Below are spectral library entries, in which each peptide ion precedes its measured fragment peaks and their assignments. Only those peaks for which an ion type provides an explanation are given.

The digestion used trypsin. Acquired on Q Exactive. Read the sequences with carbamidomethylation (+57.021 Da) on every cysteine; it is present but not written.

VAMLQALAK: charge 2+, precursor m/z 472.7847
72.082	999	imm. V
84.082	99	imm. K-17
86.097	386	imm. L/I
104.054	152	imm. M
129.102	100	y1-18
130.086	80	y1-17
143.118	259	a2
147.113	107	y1
171.113	162	b2
218.150	45	y2
242.151	37	int. LQ
313.188	72	int. LQA
331.235	55	y3
373.191	52	int. MLQ
402.271	92	y4
444.228	93	int. AMLQ
513.303	49	y5-17
530.331	84	y5
643.414	202	y6
774.455	205	y7
845.490	146	y8
ID confidence: 99%

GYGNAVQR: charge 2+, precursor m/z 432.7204
84.045	109	imm. Q-17
101.072	56	imm. Q
136.076	999	imm. Y
158.093	57	y1-17
175.119	261	y1
193.097	665	a2
221.092	88	b2
286.151	62	y2-17
303.178	107	y2
402.247	150	y3
473.284	180	y4
587.325	122	y5
627.322	101	y6-17
644.348	788	y6
ID confidence: 99%

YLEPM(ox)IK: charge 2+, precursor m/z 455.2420
102.054	43	imm. E
129.103	106	y1-18
130.087	62	y1-17
136.076	999	imm. Y
147.113	103	y1
245.095	107	int. PM(ox)
249.160	284	a2
260.197	52	y2
277.154	45	b2
343.232	60	y3-64
358.180	48	int. PM(ox)I
407.231	23	y3
440.287	219	y4-64
504.286	189	y4
569.332	21	y5-64
615.317	70	y5-18
682.413	25	y6-64
ID confidence: 99%

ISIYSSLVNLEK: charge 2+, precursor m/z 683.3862
129.103	135	y1-18
130.086	60	y1-17
136.076	999	imm. Y
147.113	193	y1
173.129	815	a2
183.113	247	b2-18
200.139	83	int. NL-28
201.123	752	b2
214.119	132	int. VN
228.134	141	int. NL
249.160	266	int. IY-28
251.103	52	int. YS
258.145	156	y2-18
270.145	178	int. SSL-18
276.156	183	y2
277.155	81	int. IY
288.155	129	int. SSL
296.197	350	b3-18
327.203	114	int. LVN
357.176	89	int. NLE
389.240	189	y3
486.258	150	y4-17
503.283	557	y4
602.353	295	y5
715.429	119	y6
802.469	320	y7
889.501	689	y8
1052.560	729	y9
1165.642	56	y10
1252.667	57	y11
ID confidence: 99%